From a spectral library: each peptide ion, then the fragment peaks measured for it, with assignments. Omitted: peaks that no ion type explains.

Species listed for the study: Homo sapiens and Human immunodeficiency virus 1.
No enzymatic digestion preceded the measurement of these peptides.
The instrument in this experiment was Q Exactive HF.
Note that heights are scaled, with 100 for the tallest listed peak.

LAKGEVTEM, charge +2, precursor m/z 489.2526
72.081 38 imm. V
74.060 32 imm. T
84.045 20 imm. E-H2O
84.081 66 imm. K-NH3
86.097 72 imm. L/I
102.055 40 imm. E
104.053 34 imm. M
150.059 100 y1
157.134 14 a2
185.129 10 b2
261.090 57 y2-H2O
598.356 18 b6
681.392 15 b7-H2O
699.403 13 b7
Certainty: 0.99